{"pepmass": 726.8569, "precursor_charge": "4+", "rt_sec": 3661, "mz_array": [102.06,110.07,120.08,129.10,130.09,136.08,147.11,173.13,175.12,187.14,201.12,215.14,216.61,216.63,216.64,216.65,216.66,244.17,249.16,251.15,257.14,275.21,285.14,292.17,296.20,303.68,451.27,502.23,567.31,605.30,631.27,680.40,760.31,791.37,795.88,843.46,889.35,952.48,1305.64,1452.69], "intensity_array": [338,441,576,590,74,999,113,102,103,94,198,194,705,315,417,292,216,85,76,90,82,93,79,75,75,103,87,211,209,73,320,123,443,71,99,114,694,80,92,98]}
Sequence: DRTEEEEISLIHFFGEEYLEYKK (almost certain)
Elemental formula: C132H194N30O44
Calculated monoisotopic mass: 2903.3865 Da
Error: +4.1 ppm
Matched intensity: 68%
Source protein: Protein-S-isoprenylcysteine O-methyltransferase (ICMT, O60725)
Neutral mass: 2903.398 Da
Order taken from the database: D1-E4, I8-H12, F14-E17, E20-Y21
Peaks accounted for:
102.06,imm. E
110.07,imm. H
120.08,imm. F
129.10,y1-H2O
130.09,y1-NH3
136.08,imm. Y
147.11,y1
173.13,int IS-CO
201.12,int IS
251.15,int IH
257.14,int HF-CO
275.21,y2
285.14,int HF
292.17,int YK
451.27,int SLIH
502.23,b4
567.31,y4
631.27,b5
680.40,y5
760.31,b6
843.46,y6
889.35,b7
1305.64,y10
1452.69,b12

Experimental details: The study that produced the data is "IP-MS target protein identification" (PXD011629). Antibody cross-linked to CNBr-activated Sepharose 4B, pull-down from membrane or nuclear extracts; target band excised from Coomassie-stained SDS-PAGE, in-gel digested; LC-MS/MS on Q Exactive or LTQ Orbitrap Velos. The sample: material: SDS-PAGE gel band of immunoprecipitate; treatment: immunoprecipitation with monoclonal antibody; extract: antibody pull-down, in-gel digest. For digestion, trypsin was used. Spectra were acquired by HCD fragmentation.